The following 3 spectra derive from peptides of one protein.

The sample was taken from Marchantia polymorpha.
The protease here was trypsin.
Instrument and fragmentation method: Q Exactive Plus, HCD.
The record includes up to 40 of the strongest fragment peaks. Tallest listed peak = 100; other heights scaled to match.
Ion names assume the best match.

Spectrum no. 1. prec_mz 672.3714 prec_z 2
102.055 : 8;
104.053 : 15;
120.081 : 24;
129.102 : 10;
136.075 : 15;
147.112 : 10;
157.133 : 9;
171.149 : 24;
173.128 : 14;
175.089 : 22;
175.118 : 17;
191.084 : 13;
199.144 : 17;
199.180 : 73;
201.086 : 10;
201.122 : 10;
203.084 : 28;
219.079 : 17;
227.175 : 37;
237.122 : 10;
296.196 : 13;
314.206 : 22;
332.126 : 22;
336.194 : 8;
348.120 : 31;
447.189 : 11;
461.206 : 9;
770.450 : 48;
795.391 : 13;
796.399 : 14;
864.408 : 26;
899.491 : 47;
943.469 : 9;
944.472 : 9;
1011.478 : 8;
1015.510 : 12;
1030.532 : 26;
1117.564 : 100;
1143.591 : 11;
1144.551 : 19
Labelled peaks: {"y1 +R": 175.118, "y6++": 336.194, "y7 +V": 770.450, "y8 +E": 899.491, "y9 +M": 1030.532, "y10 +S": 1117.564, "b2 +LL": 227.175, "b3 +S": 314.206, "b3-H2O": 296.196, "a2": 199.180, "int(LS-CO)": 173.128, "int(SM-CO)": 191.084, "int(LS)": 201.122, "int(SM)": 219.079, "int(SME)": 348.120, "int(SMEV)": 447.189, "int(LSME)": 461.206, "imm E": 102.055, "imm M": 104.053}
Peptide candidates:
1. LLSMEVPAQISR, probability 0.99

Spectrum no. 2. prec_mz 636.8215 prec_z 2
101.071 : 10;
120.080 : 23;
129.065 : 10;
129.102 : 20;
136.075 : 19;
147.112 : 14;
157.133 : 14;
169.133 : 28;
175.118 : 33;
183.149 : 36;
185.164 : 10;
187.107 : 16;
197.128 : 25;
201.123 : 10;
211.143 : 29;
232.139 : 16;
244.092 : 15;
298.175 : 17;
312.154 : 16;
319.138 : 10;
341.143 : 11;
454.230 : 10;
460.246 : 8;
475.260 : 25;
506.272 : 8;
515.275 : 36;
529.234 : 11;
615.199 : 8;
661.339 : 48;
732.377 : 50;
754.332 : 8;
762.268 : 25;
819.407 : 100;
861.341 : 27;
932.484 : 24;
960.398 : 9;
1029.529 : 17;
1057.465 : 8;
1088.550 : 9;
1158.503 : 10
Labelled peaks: {"y1 +R": 175.118, "y5": 475.260, "y6 +W": 661.339, "y7 +A": 732.377, "y8 +S": 819.407, "y9 +L": 932.484, "y10++ +P": 515.275, "b2 +AG": 129.065, "b3 +D": 244.092, "b4 +P": 341.143, "b5 +L": 454.230, "y10-H2O++": 506.272, "a2": 101.071, "int(PL-CO)": 183.149, "int(LS)": 201.123, "int(PL)": 211.143, "int(PLS)": 298.175}
Peptide candidates:
1. AGDPLSAWSAAAR, probability 0.99

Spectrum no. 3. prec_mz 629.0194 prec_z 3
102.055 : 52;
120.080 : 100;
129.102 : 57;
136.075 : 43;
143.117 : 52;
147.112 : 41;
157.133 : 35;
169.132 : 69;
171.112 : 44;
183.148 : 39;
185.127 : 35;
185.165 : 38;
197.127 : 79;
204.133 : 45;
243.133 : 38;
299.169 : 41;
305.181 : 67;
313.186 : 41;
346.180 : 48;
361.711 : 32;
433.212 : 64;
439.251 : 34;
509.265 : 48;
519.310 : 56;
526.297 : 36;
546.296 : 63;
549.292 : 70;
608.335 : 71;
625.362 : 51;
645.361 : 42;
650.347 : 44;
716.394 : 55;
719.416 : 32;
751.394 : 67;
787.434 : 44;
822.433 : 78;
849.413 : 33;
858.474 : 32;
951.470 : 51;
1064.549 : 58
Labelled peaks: {"y1 +K": 147.112, "y2 +G": 204.133, "y3 +T": 305.181, "y5 +TL": 519.310, "y6 +M": 650.347, "y7 +T": 751.394, "y8 +A": 822.433, "y9 +E": 951.470, "y10 +L": 1064.549, "b2 +LA": 185.127, "b3 +N": 299.169, "b6 +AGV": 526.297, "b7 +V": 625.362, "y1-H2O": 129.102, "b6-NH3": 509.265, "b7-NH3": 608.335, "a2": 157.133, "int(VP-CO)": 169.132, "int(VP)": 197.127, "int(LE)": 243.133, "int(PVLE)": 439.251, "imm E": 102.055}
Peptide candidates:
1. LANAGVVPVLEATMTLTGK, probability 0.99

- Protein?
  Uncharacterized protein (AXG93_3040s1270, A0A176VZU1).

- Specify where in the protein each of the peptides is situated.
  AGDPLSAWSAAAR (457-469), LANAGVVPVLEATMTLTGK (712-730), LLSMEVPAQISR (843-854).

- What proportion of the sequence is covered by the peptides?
  44 of the 1208 residues, or 4%.